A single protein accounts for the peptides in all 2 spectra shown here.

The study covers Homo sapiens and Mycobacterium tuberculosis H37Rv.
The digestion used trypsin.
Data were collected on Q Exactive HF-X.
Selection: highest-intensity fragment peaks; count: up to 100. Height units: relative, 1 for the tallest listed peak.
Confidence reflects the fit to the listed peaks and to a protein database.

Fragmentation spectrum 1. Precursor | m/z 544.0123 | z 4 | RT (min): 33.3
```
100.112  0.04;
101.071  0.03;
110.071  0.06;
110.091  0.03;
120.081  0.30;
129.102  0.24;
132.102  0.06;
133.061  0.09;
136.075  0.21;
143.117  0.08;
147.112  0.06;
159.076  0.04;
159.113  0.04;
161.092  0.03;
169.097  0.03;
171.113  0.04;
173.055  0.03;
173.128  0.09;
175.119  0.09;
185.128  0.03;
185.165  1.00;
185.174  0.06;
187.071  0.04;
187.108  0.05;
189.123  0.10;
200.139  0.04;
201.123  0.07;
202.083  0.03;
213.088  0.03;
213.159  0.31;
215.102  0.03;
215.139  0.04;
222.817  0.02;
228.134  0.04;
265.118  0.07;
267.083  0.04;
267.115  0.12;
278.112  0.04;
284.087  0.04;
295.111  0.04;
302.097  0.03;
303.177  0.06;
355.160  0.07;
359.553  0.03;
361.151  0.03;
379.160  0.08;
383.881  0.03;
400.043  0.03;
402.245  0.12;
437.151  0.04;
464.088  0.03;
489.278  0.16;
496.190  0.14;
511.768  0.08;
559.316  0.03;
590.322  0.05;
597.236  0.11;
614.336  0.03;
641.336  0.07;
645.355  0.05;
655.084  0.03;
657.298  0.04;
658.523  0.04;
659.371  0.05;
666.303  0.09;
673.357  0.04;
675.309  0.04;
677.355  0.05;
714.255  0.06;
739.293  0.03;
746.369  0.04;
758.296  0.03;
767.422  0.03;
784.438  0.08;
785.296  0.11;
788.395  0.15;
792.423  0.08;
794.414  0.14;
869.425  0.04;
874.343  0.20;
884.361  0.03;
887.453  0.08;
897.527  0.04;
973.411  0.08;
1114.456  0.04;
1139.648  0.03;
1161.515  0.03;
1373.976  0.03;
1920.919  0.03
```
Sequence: EGDVLVHHPYDSFSTSVQR
Posterior probability: 99%
Assignments: 175.12 y1 | 303.18 y2 | 402.25 y3 | 489.28 y4 | 590.32 y5 | 677.36 y6 | 187.07 b2 | 302.10 b3 | 675.31 b12(2+) | 284.09 b3-H2O | 869.43 b8-H2O | 666.30 b12-H2O(2+) | 159.08 a2 | 101.07 immonium Q | 110.07 immonium H | 120.08 immonium F | 136.08 immonium Y

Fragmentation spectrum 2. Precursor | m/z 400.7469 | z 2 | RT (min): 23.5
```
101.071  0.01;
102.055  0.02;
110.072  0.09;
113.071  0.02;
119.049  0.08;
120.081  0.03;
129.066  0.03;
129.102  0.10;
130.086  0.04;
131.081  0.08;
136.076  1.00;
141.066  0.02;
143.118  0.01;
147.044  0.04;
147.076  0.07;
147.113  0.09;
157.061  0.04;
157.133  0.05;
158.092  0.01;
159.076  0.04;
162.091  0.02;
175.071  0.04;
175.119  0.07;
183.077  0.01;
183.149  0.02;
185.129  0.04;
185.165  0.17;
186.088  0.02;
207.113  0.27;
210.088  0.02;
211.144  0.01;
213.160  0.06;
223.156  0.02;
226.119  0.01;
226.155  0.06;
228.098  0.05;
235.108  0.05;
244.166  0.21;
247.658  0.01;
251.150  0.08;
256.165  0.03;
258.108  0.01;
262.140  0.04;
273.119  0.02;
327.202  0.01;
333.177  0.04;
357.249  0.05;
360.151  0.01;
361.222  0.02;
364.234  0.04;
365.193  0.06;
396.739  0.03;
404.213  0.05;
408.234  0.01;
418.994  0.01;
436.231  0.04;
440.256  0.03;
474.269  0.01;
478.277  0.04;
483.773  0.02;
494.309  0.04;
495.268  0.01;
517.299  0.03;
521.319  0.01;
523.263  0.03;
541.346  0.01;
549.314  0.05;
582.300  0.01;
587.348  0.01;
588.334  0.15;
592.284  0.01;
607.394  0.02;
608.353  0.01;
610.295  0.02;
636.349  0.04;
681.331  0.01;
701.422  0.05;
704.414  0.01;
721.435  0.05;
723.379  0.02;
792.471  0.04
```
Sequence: VLALAADK
Posterior probability: 99%
Assignments: 147.11 y1 | 262.14 y2 | 333.18 y3 | 404.21 y4 | 517.30 y5 | 588.33 y6 | 701.42 y7 | 213.16 b2 | 129.10 y1-H2O | 130.09 y1-NH3 | 185.17 a2
Looks chimeric with: YASSANLHLPK, 3+, precursor 400.88. Ions: 235.11 b2 | 244.17 y2 | 357.25 y3 | 494.31 y4 | 607.39 y5 | 721.44 y6 | 792.47 y7

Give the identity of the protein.
Polyphosphate kinase (ppk, P9WHV9, Mycobacterium tuberculosis).

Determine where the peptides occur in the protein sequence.
VLALAADK (67-74), EGDVLVHHPYDSFSTSVQR (393-411).

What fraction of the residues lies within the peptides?
Coverage = 27/742 residues = 4%.